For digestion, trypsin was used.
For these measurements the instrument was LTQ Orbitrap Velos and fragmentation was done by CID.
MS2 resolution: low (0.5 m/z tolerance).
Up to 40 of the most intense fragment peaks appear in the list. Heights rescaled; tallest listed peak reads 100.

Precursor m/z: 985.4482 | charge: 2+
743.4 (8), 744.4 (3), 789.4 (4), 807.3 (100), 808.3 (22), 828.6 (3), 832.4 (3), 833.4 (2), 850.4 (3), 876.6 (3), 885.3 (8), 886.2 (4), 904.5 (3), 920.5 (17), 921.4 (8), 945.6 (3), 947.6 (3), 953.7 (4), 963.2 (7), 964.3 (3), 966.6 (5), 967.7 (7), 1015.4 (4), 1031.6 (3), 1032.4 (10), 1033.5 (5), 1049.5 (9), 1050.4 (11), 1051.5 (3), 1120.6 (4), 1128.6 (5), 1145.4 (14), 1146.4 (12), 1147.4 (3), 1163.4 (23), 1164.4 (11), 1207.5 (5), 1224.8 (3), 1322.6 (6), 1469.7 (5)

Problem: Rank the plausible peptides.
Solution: SINWM(ox)DSAEIPTM(ox)DISK (99%)

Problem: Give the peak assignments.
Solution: 807.3: y7; 1163.4: b10; 808.3: y7 13C; 920.5: y8; 1145.4: b10-18; 1164.4: b10 13C; 1050.4: b9; 1032.4: b9-18 or y9-17; 1049.5: y9; 885.3: y15(2+); 1322.6: y12; 1207.5: y11; 1469.7: y13; 1120.6: y10; 789.4: y7-18; 828.6: y14(2+); 1051.5: b9 13C; 850.4: b7; 832.4: b7-18; 904.5: b8-17; 1031.6: y9-18

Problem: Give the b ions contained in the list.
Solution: b7, b9 and b10.

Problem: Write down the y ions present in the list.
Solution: y7, y8, y9, y10, y11, y12, y13, y14 and y15.